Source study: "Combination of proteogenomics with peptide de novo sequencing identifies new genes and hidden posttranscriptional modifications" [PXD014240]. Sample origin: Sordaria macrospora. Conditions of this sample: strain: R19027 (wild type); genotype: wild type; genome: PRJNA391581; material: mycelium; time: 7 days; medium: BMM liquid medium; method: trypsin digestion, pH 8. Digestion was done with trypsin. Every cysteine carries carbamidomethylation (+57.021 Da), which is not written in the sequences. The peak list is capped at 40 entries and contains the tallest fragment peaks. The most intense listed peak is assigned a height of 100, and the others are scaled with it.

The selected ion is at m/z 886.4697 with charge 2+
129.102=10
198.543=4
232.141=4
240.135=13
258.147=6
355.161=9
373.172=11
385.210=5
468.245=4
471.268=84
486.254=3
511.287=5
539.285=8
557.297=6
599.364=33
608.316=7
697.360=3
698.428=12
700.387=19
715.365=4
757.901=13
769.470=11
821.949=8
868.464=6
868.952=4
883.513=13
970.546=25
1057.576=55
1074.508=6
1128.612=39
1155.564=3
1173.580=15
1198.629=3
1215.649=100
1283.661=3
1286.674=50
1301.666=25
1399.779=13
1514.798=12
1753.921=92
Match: EKDLASASSNAVKPAAGR (prob. 99%)
Mods: none
Precursor mass error: +1.4 ppm
Explained intensity: 82%
Protein: Uncharacterized protein (SMACR_04508, A0A8S8ZUT6)
Residues: 620-637
Marked peaks:
232.141  y2
240.135  b2-H2O
258.147  b2
355.161  b3-H2O
373.172  b3
468.245  b4-H2O
471.268  y5
486.254  b4
539.285  b5-H2O
557.297  b5
599.364  y6
697.360  b7-H2O
698.428  y7
700.387  y15²⁺
715.365  b7
757.901  y16²⁺
769.470  y8
821.949  y17²⁺
883.513  y9
970.546  y10
1057.576  y11
1074.508  b11
1128.612  y12
1155.564  b12-H2O
1173.580  b12
1198.629  y13-NH3
1215.649  y13
1283.661  b13-H2O
1286.674  y14
1301.666  b13
1399.779  y15
1514.798  y16